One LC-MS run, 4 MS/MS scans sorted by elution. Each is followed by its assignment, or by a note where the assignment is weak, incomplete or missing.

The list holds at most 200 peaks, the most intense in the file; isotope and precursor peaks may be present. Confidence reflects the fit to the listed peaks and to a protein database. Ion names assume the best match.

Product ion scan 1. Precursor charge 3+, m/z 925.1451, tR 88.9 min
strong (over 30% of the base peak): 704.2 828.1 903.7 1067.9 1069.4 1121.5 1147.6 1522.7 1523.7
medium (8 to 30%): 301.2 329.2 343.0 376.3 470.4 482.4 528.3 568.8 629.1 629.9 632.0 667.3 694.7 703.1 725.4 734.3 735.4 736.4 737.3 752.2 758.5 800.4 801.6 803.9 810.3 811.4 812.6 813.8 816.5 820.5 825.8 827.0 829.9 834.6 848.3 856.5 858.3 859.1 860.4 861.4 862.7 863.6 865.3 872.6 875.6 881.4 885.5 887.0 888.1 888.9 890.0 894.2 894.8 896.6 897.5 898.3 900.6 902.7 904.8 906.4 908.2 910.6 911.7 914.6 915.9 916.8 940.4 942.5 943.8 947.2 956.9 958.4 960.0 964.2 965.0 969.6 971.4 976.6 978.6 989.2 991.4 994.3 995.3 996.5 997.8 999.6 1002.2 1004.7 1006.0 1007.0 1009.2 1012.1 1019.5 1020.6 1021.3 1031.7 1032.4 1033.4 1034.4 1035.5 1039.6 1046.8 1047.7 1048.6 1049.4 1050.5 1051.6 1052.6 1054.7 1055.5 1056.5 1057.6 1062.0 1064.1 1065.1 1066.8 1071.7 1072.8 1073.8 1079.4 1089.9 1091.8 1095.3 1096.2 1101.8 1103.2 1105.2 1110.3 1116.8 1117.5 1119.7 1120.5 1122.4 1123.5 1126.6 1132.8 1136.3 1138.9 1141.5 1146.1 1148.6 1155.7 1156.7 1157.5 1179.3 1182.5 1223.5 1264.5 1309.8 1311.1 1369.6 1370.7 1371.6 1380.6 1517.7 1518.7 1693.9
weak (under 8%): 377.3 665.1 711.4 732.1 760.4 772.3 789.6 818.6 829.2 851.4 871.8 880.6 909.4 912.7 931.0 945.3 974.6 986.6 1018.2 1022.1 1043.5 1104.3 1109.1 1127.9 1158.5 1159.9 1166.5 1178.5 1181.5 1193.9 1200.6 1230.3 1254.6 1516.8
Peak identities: y1 at 376.3, y5 at 736.4, y8 at 1121.5, y14^2 at 909.4, y18^2 at 1116.8, b1 at 329.2, b8 at 1055.5, b13^2 at 827.0, b14^2 at 862.7, a1 at 301.2, b5 or b12^2 at 758.5, y5+i at 737.3, b8+i at 1056.5, y8+i at 1122.4
Proposed peptide: (+229.16)-VVNSETPVVVDFHAQWCGPCK(+229.16) (0.90)

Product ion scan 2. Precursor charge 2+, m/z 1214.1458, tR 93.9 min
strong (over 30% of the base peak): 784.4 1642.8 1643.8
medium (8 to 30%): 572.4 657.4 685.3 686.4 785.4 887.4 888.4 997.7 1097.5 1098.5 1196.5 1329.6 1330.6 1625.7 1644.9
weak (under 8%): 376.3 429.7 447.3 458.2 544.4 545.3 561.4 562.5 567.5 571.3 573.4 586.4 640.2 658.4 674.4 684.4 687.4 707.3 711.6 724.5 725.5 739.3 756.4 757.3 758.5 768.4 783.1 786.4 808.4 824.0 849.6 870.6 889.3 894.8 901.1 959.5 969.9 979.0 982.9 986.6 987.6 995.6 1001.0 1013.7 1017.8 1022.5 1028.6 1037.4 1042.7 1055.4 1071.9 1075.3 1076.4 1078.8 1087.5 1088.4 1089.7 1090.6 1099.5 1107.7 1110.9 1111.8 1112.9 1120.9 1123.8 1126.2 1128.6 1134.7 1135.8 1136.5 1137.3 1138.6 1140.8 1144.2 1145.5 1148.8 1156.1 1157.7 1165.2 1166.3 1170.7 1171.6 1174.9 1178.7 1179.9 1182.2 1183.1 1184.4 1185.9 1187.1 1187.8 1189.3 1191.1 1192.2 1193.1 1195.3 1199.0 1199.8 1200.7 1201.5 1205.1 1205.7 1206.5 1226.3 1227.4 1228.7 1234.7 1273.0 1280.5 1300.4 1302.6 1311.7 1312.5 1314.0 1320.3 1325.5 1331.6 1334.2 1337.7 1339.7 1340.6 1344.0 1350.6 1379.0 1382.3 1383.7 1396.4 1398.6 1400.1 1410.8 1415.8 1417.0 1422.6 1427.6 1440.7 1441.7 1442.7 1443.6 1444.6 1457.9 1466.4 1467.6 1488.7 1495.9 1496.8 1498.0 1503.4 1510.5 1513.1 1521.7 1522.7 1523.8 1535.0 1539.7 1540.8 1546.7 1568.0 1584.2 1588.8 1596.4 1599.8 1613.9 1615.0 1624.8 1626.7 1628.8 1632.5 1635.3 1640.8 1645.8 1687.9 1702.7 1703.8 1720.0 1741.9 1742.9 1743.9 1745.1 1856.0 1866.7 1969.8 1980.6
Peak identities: y1 at 376.3, y3 at 561.4, y4 at 724.5, y5 at 887.4, y6 at 986.6, y7 at 1087.5, y8 at 1200.7, y9 at 1329.6, y10 at 1444.6, y12 at 1642.8, y13 at 1741.9, b1 at 458.2, b2 at 572.4, b3 at 685.3, b4 at 784.4, b7 at 1097.5, b9 at 1339.7, b11 at 1539.7, b12 at 1702.7, y12-NH3 at 1625.7, b11-H2O at 1521.7, b11-NH3 at 1522.7, a3 at 657.4, a4 at 756.4, y3+i at 562.5, b2+i at 573.4, b3+i at 686.4, y4+i at 725.5, b4+i at 785.4, y6+i at 987.6, y7+i at 1088.4, b7+i at 1098.5, b11-NH3+i at 1523.8, y12-NH3+i at 1626.7
Proposed peptide: (+229.16)-C(+125.05)NLVPTDEITVYYNAK(+229.16) via the M+1 peak (0.98)

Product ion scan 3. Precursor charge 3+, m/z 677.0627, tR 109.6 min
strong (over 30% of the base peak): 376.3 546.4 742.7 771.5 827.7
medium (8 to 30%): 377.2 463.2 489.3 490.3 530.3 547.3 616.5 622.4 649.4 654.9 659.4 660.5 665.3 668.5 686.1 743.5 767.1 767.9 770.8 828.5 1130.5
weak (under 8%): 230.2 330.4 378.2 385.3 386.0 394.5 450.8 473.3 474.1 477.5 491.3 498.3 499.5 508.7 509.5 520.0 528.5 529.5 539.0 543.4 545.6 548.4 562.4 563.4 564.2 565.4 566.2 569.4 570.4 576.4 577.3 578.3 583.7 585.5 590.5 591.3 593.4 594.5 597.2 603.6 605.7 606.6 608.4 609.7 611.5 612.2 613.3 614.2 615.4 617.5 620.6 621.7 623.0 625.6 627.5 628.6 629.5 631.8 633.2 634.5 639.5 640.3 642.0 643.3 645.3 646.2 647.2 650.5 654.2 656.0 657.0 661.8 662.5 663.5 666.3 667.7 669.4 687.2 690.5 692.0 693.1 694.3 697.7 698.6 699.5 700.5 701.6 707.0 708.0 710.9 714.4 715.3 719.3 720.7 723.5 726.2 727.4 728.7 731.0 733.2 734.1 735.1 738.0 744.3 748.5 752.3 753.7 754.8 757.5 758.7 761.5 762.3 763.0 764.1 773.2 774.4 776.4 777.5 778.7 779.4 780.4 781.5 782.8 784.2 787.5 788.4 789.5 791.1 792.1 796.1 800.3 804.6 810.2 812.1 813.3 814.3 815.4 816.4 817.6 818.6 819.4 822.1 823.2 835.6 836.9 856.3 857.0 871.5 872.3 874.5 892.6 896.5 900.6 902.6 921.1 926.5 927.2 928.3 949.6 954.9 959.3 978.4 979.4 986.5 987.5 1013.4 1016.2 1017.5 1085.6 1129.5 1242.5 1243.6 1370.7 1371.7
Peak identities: y1 at 376.3, y2 at 489.3, y3 at 546.4, y4 at 659.4, y5 at 787.5, y6 at 900.6, b4 at 385.3, b5 at 498.3, b10 at 1129.5, b12 at 1370.7, b12^2 at 686.1, b13^2 at 742.7, b14^2 at 770.8, b15^2 at 827.7, y1+i at 377.2, b5+i at 499.5, y3+i at 547.3, y4+i at 660.5
Proposed peptide: NNGVLFENQLLQIGLK(+229.16) (0.99)

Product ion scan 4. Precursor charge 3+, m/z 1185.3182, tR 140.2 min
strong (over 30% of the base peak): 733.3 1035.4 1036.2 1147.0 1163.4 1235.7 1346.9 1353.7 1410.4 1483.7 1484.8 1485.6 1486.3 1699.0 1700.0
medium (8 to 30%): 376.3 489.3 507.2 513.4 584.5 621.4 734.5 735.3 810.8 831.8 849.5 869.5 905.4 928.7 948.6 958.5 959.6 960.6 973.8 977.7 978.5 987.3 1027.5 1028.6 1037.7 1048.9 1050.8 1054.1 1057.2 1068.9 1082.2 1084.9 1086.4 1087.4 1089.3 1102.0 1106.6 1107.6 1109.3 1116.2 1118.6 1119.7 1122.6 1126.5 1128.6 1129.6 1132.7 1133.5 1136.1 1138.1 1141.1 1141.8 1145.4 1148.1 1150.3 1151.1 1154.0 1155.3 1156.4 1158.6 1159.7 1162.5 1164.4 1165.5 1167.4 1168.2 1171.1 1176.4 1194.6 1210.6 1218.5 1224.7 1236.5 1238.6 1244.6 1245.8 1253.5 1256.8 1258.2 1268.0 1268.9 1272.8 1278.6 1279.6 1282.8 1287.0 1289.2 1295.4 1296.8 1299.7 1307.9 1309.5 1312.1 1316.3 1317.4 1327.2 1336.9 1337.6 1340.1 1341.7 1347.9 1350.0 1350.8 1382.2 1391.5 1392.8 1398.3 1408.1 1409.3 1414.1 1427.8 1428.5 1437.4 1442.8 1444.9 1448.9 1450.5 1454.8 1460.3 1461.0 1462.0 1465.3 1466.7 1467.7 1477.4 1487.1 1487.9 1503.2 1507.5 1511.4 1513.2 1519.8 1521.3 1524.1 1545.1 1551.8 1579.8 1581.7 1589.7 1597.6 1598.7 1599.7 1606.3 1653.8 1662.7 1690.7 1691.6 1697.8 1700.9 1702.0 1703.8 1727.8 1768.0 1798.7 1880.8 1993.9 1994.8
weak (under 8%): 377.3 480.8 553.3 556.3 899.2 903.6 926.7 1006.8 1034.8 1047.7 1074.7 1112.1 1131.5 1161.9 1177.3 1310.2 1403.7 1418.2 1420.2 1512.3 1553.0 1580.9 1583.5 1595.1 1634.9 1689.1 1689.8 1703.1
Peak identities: y1 at 376.3, y2 at 507.2, y3 at 621.4, y4 at 735.3, y6 at 977.7, y7 at 1106.6, y8 at 1235.7, y10 at 1483.7, y11 at 1598.7, y12 at 1697.8, y12^2 at 849.5, y15^2 at 1138.1, y16^2 at 1194.6, y18^2 at 1316.3, y21^2 at 1485.6, b3 at 513.4, b4 at 584.5, b9 at 1165.5, b13^2 at 928.7, b15^2 at 1035.4, b16^2 at 1109.3, b20^2 at 1353.7, b23^2 at 1524.1, y14-H2O^2 at 1047.7, a4 at 556.3, y2-H2O or y6^2 at 489.3, b22^2 or y10-NH3 at 1466.7, y7+i at 1107.6, y8+i at 1236.5, y10+i at 1484.8, y11+i at 1599.7
Proposed peptide: (+229.16)-LGLAPQIQDLYGK(+229.16)VDFTEEEINNMK(+229.16) via the M+1 peak (0.75) / (+229.16)-LGLAPQ(+0.98)IQDLYGK(+229.16)VDFTEEEINNMK(+229.16) (0.15) / (+229.16)-LGLAPQIQ(+0.98)DLYGK(+229.16)VDFTEEEINNMK(+229.16) (0.05)

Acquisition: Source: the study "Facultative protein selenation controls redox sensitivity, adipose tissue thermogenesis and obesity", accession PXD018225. The sample was taken from Mus musculus. The proteins had been digested by trypsin. Measured on LTQ Orbitrap Velos (CID). Fragment masses are of low resolution, good to about 0.5 m/z.